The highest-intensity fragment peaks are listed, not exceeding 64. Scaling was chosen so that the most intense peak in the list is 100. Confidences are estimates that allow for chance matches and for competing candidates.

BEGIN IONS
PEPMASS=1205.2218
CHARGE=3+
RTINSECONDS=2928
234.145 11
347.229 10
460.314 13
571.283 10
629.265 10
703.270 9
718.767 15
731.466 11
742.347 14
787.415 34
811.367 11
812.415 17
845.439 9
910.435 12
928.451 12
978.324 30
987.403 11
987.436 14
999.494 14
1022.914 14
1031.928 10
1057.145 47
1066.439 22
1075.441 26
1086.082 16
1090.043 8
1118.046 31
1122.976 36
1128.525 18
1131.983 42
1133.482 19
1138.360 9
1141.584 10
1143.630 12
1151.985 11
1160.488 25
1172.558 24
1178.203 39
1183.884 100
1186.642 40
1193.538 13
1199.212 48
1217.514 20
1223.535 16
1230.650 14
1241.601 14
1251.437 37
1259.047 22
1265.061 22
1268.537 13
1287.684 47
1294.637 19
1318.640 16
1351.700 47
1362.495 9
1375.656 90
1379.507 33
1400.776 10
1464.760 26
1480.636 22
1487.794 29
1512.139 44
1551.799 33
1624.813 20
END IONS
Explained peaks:
234.145 y2
347.229 y3
460.314 y4
703.270 b5
718.767 b11^2+
731.466 y7
978.324 b7
1022.914 b16-H2O^2+
1031.928 b16^2+
1066.439 b17-H2O^2+
1075.441 b17^2+
1122.976 b18-H2O^2+
1131.983 b18^2+
1138.360 b8
1151.985 b19-NH3^2+
1160.488 b19^2+
1183.884 precursor-CH4SO^3+
1199.212 precursor-H2O^3+
1217.514 b21^2+
1251.437 b9
1259.047 b22-H2O^2+
1287.684 y15-CH4SO
1351.700 y15
1379.507 b10
1400.776 y16-CH4SO
1464.760 y16
1512.139 b28-H2O^2+
1551.799 y17
Rank 1: (+42.01)-KEC(+57.02)ENC(+57.02)DC(+57.02)LQGFQLTHSLGGGTGSGM(+15.99)GTLLISK (40%)
Measured neutral mass: 3612.644 Da

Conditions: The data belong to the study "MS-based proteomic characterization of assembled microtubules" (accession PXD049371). Species: Bos taurus. Microtubules pelleted, depolymerized, seeds removed; supernatant or tubulin stacked in NuPAGE gel, in-gel trypsin digestion; nanoLC C18 60 min gradient, Q Exactive HF MS/MS. The sample: material: purified brain tubulin; treatment: none (purified tubulin). The proteins underwent trypsin digestion. Instrument: Q Exactive HF.